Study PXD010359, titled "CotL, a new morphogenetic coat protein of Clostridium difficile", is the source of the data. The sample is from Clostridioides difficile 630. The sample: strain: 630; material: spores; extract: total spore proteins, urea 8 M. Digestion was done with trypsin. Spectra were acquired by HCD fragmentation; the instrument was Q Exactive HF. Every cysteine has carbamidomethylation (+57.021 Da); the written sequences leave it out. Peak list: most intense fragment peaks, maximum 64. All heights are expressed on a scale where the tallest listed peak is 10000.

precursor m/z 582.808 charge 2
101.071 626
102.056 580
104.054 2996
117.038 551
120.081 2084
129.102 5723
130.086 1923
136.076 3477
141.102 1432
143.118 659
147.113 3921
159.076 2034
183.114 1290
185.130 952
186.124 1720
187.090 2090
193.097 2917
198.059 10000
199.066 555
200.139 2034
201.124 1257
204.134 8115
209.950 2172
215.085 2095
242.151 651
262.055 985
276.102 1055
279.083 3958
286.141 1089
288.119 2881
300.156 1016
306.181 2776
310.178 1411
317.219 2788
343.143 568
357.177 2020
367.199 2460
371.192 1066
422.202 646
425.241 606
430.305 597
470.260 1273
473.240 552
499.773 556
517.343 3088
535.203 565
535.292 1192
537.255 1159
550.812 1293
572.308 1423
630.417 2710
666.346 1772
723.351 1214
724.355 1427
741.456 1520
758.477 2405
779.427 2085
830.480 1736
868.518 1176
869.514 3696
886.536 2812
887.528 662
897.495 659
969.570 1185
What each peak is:
- 101.07: immonium Q
- 104.05: immonium M
- 129.10: y_1-H2O
- 130.09: y_1-NH3
- 147.11: y_1
- 186.12: y_2-H2O
- 204.13: y_2
- 215.09: b_2-CH4SO
- 279.08: b_2
- 317.22: y_3
- 343.14: b_3-CH4SO
- 430.31: y_4
- 517.34: y_5
- 535.20: b_4
- 550.81: precursor-CH4SO++
- 630.42: y_6
- 741.46: y_7-NH3
- 758.48: y_7
- 868.52: y_8-H2O
- 869.51: y_8-NH3
- 886.54: y_8
- 969.57: y_9-CH4SO
Shortlist:
- MM(+15.99)QQLSLLGK (0.70)
- M(+15.99)MQQLSLLGK (0.30)
Protein match: PTS system, glucose-like IIBC component (CD630_30890, Q184S5)
Taxon: Clostridioides difficile
Observed mass: 1163.601 Da